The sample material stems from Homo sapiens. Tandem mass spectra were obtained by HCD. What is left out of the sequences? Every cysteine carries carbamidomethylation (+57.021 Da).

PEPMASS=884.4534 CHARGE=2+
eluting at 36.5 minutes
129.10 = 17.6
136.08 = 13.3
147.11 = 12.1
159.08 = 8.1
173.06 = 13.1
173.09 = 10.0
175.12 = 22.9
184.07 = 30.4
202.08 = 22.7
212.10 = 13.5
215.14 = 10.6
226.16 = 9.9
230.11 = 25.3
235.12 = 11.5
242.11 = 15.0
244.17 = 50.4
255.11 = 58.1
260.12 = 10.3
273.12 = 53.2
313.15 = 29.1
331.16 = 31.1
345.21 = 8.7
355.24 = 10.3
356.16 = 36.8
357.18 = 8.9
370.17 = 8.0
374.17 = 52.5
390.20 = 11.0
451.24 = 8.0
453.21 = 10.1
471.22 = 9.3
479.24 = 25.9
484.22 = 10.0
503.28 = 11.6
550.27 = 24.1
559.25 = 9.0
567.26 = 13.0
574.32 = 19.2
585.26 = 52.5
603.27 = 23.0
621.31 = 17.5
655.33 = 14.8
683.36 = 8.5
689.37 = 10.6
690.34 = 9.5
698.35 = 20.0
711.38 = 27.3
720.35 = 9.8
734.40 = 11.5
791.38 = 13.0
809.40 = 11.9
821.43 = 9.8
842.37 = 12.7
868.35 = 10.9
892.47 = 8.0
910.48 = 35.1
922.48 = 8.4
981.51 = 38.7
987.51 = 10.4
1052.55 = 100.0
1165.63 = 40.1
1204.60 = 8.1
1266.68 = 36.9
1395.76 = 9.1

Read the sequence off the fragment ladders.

Precursor record: m/z 884.4534 | charge 2+ | neutral mass 1766.892 Da.

y series, reading in from the C-terminus, initial value water plus a proton (19.018):
y1 147.11: +128.09 = K
y2 244.17: +97.06 = P
y3 345.21: +101.04 = T
y5 503.28: +158.07 = perhaps A + S, or G + T (order unknown)
y6 574.32: +71.04 = A
y7 711.38: +137.06 = H
y9 910.48: +199.10 = perhaps A + Q (order unknown)
y10 981.51: +71.03 = A
y11 1052.55: +71.04 = A
y12 1165.63: +113.08 = L/I
y13 1266.68: +101.05 = T
What remains between the final y ion and the whole peptide (MH+)? 501.22 = an unassigned stretch

The b ions, taken from the N-terminus, build up from a proton (1.007):
b2 202.08: +201.07 = perhaps N + S (order unknown)
b3 273.12: +71.04 = A
b4 374.17: +101.05 = T
b6 603.27: +229.10 = perhaps Q + T (order unknown)

Across the two ladders, b 374.17 to the complement of y 1266.68: 128.06 = Q

Together the steps give <201.07>ATQTLAA<199.10>HA<158.07>TPK, with each open stretch written as its mass. I and L are not distinguished.

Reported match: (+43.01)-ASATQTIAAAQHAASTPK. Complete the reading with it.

201.07 Da is (+43.01)-AS, whose residues add up to 201.075.
199.10 Da is AQ, whose residues add up to 199.096.
158.07 Da is AS, whose residues add up to 158.069.
Total: 1766.891 Da calculated, 1766.892 Da from the precursor.

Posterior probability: 0.99
Ions assigned:
129.10: y(1)-H2O+
147.11: y(1)+
159.08: SA internal
173.09: AT internal
184.07: b(2)-H2O+
202.08: b(2)+
212.10: TQ-H2O internal
215.14: TI internal
226.16: y(2)-H2O+
230.11: TQ internal
242.11: SAT-H2O internal
244.17: y(2)+
255.11: b(3)-H2O+
260.12: SAT internal
273.12: b(3)+
313.15: TQT-H2O internal
331.16: TQT internal
345.21: y(3)+
356.16: b(4)-H2O+
357.18: ASTP internal
374.17: b(4)+
484.22: b(5)-H2O+
503.28: y(5)+
574.32: y(6)+
585.26: b(6)-H2O+
603.27: b(6)+
698.35: b(7)-H2O+
711.38: y(7)+
910.48: y(9)+
981.51: y(10)+
1052.55: y(11)+
1165.63: y(12)+
1266.68: y(13)+